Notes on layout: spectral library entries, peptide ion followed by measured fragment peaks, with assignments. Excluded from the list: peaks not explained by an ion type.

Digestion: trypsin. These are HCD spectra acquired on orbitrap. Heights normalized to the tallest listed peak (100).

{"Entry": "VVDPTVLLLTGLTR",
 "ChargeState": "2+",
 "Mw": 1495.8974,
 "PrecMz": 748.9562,
 "peakList": [[141.065, 6.2, "internal TG-H2O"], [159.076, 8.7, "internal TG"], [171.149, 40.5, "a_2"], [175.120, 9.7, "y_1"], [181.097, 10.8, "internal PT-H2O"], [185.092, 6.4, "internal DP-CO"], [199.108, 11.2, "internal PT"], [199.145, 20.2, "b_2"], [201.124, 8.7, "internal TV"], [213.087, 9.1, "internal DP"], [276.170, 7.2, "y_2"], [280.167, 14.3, "internal PTV-H2O"], [298.175, 10.3, "internal PTV"], [314.171, 18.8, "b_3"], [411.259, 12.5, "internal PTVL"], [413.207, 7.2, "internal VDPT"], [446.277, 14.4, "y_4"], [547.318, 20.7, "y_5"], [592.377, 15.7, "y_11(2+)"], [660.409, 44.8, "y_6"], [773.487, 61.2, "y_7"], [886.573, 100.0, "y_8"], [985.638, 28.3, "y_9"], [1086.689, 14.7, "y_10"], [1183.746, 71.5, "y_11"], [1298.772, 53.5, "y_12"]]}
How sure: confident, 99%

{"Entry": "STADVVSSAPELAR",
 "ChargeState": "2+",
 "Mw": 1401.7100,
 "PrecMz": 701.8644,
 "peakList": [[171.078, 7.9, "b_2-H2O"], [175.119, 11.0, "y_1"], [189.087, 11.0, "b_2"], [242.113, 11.0, "b_3-H2O"], [357.142, 12.2, "b_4-H2O"], [375.152, 42.9, "b_4"], [446.224, 7.0, "a_5"], [456.206, 13.4, "b_5-H2O"], [474.219, 15.4, "b_5"], [585.333, 20.3, "y_5"], [656.373, 12.3, "y_6"], [743.407, 25.5, "y_7"], [830.435, 100.0, "y_8"], [929.506, 80.2, "y_9"], [1028.581, 9.7, "y_10"], [1143.599, 10.4, "y_11"]]}
How sure: confident, 99%

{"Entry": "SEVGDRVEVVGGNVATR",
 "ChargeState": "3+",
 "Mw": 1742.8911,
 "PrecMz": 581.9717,
 "peakList": [[102.055, 9.9, "Imm-E"], [112.087, 2.6, "Imm-R-NH3"], [158.093, 3.1, "y_1-NH3"], [175.119, 9.0, "y_1"], [189.086, 84.6, "a_2"], [217.081, 90.8, "b_2"], [229.092, 4.2, "internal GGN"], [258.156, 100.0, "y_2-H2O"], [300.164, 2.9, "y_6-H2O(2+)"], [329.193, 13.0, "y_3-H2O"], [347.202, 21.8, "y_3"], [446.271, 9.3, "y_4"], [560.312, 9.3, "y_5"], [617.333, 10.3, "y_6"], [628.853, 5.1, "y_12(2+)"], [644.296, 3.2, "b_6"], [656.339, 29.5, "y_7-H2O"], [674.355, 58.2, "y_7"], [705.873, 5.6, "y_14-H2O(2+)"], [706.371, 14.8, "y_14-NH3(2+)"], [714.880, 46.6, "y_14(2+)"], [755.405, 39.3, "y_8-H2O"], [764.415, 63.8, "y_15(2+)"], [773.417, 20.0, "y_8"], [844.409, 3.5, "a_8"], [872.401, 43.7, "b_8"], [943.476, 8.6, "a_9"], [953.470, 3.7, "b_9-H2O"], [971.477, 38.4, "b_9"]]}
How sure: confident, 99%

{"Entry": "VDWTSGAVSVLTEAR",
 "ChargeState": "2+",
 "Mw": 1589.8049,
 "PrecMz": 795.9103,
 "peakList": [[159.091, 100.0, "Imm-W"], [175.119, 12.1, "y_1"], [187.108, 5.5, "a_2"], [215.102, 12.3, "b_2"], [246.155, 14.1, "y_2"], [288.134, 5.9, "internal WT"], [302.111, 12.3, "internal DW"], [375.200, 4.5, "y_3"], [383.167, 4.2, "b_3-H2O"], [401.179, 4.9, "b_3"], [476.252, 4.3, "y_4"], [589.324, 14.0, "y_5"], [688.396, 4.9, "y_6"], [775.424, 40.9, "y_7"], [874.500, 37.5, "y_8"], [945.524, 13.0, "y_9"], [1002.551, 37.7, "y_10"], [1089.583, 52.6, "y_11"], [1190.629, 27.9, "y_12"]]}
How sure: confident, 99%

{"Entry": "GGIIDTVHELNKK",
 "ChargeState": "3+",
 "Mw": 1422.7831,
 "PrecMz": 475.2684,
 "peakList": [[110.072, 55.1, "Imm-H"], [115.050, 15.5, "b_2"], [129.102, 92.8, "y_1-H2O"], [130.086, 36.3, "y_1-NH3"], [147.112, 71.5, "y_1"], [200.138, 12.2, "a_3"], [228.134, 35.3, "b_3"], [275.208, 8.0, "y_2"], [330.166, 29.0, "internal IDT"], [384.722, 51.2, "y_6(2+)"], [434.253, 12.3, "y_7(2+)"], [484.777, 46.7, "y_8(2+)"], [502.331, 10.9, "y_4"], [533.289, 12.0, "y_9-H2O(2+)"], [542.293, 100.0, "y_9(2+)"], [598.834, 75.1, "y_10(2+)"], [631.373, 35.0, "y_5"], [768.433, 57.6, "y_6"], [867.493, 12.7, "y_7"]]}
How sure: confident, 99%